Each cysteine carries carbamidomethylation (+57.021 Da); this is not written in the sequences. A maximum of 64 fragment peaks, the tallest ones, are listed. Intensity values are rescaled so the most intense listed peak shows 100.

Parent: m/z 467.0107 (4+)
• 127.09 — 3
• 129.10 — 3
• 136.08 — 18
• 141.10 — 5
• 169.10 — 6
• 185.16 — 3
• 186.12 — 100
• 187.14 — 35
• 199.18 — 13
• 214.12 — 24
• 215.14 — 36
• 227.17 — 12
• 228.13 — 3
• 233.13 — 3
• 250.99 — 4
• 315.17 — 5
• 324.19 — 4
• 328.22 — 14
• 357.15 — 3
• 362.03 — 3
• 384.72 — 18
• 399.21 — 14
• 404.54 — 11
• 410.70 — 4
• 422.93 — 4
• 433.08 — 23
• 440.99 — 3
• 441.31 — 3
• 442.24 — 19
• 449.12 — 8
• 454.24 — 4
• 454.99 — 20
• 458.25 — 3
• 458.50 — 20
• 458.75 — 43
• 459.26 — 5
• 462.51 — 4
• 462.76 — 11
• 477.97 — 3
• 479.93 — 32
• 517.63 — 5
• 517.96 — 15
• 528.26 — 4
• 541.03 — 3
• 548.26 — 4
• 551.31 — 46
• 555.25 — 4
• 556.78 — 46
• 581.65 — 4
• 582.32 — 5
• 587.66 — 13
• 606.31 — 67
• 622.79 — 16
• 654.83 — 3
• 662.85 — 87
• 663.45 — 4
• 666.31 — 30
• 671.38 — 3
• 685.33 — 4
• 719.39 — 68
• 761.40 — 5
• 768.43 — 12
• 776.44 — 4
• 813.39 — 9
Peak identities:
mz,ion
399.21,y3
813.39,y7
528.26,y9++
556.78,y10++
606.31,y11++
404.54,y11+++
662.85,y12++
442.24,y12+++
719.39,y13++
479.93,y13+++
517.63,y14+++
551.31,y15+++
214.12,b2
315.17,b3
548.26,y10-NH3++
186.12,a2
462.51,prec-H2O++++
462.76,prec-NH3++++
187.14,TL-CO internal
199.18,LI-CO internal
215.14,TL internal
227.17,LI internal
328.22,TLI internal
441.31,TLIL internal
Shortlist:
* NVTLILVGNKADLDHSR (firm)
Formula: C80H137N25O26; Source protein: Ras-related and estrogen-regulated growth inhibitor (RERG, Q96A58); Residues: 110-126; Organism: Homo sapiens; Precursor neutral mass: 1864.014 Da; Order not shown by the fragments: N1-V2, N9-K10, A11-D14, H15-R17

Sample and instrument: The sample derives from Homo sapiens. Digestion of the proteins employed trypsin. The method of fragmentation was HCD.